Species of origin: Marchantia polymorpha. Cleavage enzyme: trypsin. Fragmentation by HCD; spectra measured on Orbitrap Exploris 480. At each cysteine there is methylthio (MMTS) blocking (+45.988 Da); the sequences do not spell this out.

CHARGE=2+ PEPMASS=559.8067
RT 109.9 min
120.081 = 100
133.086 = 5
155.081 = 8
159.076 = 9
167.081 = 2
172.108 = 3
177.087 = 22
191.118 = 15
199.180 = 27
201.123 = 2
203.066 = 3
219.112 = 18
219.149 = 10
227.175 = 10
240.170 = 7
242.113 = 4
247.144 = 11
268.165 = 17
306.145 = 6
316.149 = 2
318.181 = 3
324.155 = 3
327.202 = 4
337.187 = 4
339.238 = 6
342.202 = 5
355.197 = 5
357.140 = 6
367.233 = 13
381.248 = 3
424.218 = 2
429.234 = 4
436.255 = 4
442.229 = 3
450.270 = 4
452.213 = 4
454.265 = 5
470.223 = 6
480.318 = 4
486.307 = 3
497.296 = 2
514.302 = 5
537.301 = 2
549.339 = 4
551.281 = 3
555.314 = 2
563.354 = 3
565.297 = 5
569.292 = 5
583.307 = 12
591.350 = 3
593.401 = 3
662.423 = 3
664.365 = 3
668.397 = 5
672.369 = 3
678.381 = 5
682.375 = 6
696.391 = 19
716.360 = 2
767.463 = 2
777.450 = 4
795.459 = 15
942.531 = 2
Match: LLDSPGIVFAS (prob. 99%)
Protein's organism: Marchantia polymorpha
Observed mass: 1117.599 Da
Specificity: one end was not made by the enzyme
Assigned peaks:
120.081 = 100 imm(F)
133.086 = 5 unassigned
155.081 = 8 int PG
159.076 = 9 y2-H2O
167.081 = 2 unassigned
172.108 = 3 unassigned
177.087 = 22 y2
191.118 = 15 int FA-CO
199.180 = 27 a2
201.123 = 2 unassigned
203.066 = 3 int DS
219.112 = 18 int FA
219.149 = 10 int VF-CO
227.175 = 10 b2
240.170 = 7 unassigned
242.113 = 4 int SPG
247.144 = 11 int VF
268.165 = 17 int PGI
306.145 = 6 y3-H2O
316.149 = 2 int LDS
318.181 = 3 int VFA
324.155 = 3 y3
327.202 = 4 unassigned
337.187 = 4 unassigned
339.238 = 6 unassigned
342.202 = 5 b3
355.197 = 5 int SPGI
357.140 = 6 int DSPG
367.233 = 13 int PGIV
381.248 = 3 unassigned
424.218 = 2 unassigned
429.234 = 4 b4
436.255 = 4 unassigned
442.229 = 3 unassigned
450.270 = 4 unassigned
452.213 = 4 unassigned
454.265 = 5 unassigned
470.223 = 6 unassigned
480.318 = 4 unassigned
486.307 = 3 unassigned
497.296 = 2 unassigned
514.302 = 5 int PGIVF
537.301 = 2 unassigned
549.339 = 4 unassigned
551.281 = 3 unassigned
555.314 = 2 a6
563.354 = 3 unassigned
565.297 = 5 b6-H2O
569.292 = 5 unassigned
583.307 = 12 b6
591.350 = 3 unassigned
593.401 = 3 unassigned
662.423 = 3 unassigned
664.365 = 3 unassigned
668.397 = 5 a7
672.369 = 3 y7-H2O
678.381 = 5 b7-H2O
682.375 = 6 unassigned
696.391 = 19 b7
716.360 = 2 unassigned
767.463 = 2 a8
777.450 = 4 b8-H2O
795.459 = 15 b8
942.531 = 2 b9